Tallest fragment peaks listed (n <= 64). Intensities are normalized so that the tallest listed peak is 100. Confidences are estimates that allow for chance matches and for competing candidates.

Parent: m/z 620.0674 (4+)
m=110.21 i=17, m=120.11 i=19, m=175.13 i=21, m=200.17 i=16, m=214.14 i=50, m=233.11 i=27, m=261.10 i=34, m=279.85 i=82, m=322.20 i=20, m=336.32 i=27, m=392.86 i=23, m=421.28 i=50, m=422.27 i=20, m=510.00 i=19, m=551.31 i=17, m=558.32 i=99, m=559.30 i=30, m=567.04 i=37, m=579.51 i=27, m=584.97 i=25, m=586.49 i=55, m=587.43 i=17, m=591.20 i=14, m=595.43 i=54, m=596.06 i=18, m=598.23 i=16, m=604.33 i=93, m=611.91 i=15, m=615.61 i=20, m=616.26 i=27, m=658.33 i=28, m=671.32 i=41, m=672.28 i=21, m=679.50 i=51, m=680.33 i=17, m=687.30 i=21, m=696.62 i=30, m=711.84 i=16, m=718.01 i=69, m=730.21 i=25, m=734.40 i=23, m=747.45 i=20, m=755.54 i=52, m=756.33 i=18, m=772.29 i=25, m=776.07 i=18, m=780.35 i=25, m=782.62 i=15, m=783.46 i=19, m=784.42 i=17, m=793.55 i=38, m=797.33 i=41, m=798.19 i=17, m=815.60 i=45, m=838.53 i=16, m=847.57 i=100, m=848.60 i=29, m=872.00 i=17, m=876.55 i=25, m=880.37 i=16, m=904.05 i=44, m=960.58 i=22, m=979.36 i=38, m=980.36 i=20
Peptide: VNIDHM(ox)HRPFTEAEILHVFR, 0.99
Mods: oxidation on M6
Error: -1.2 ppm
Matched intensity: 52%
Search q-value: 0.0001
Protein match: Integrator complex subunit 2 (IntS2, Q9VX31)
Location: 561-580
Taxon: Drosophila melanogaster
Interpreted peaks:
- 847.57: b(14)^2
- 558.32: y(4)
- 279.85: y(4)^2
- 718.01: y(17)^3
- 755.54: y(18)^3
- 679.50: y(16)^3
- 214.14: b(2)
- 421.28: y(3)
- 904.05: b(15)^2
- 671.32: y(5)
- 793.55: y(19)^3
- 559.30: y(4) 13C
- 336.32: y(5)^2
- 876.55: y(14)^2
- 730.21: y(12)^2
- 584.97: y(14)^3
- 392.86: y(6)^2
- 960.58: b(16)^2
- 175.13: y(1)
- 672.28: y(5) 13C
- 747.45: b(12)^2
- 322.20: y(2)
- 615.61: precursor-H2O^4
- 422.27: y(3) 13C
- 120.11: immonium F
- 551.31: a(5)
- 110.21: immonium H
- 838.53: b(14)-H2O^2

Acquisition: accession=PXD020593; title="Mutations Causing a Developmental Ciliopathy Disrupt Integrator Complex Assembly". Organisms in this study: Drosophila melanogaster and Homo sapiens. Experimental condition: strain: S2. Digestion: trypsin. Mass spectrometer used: Orbitrap Fusion. Fragments were measured at unit resolution, so match them within 0.5 m/z.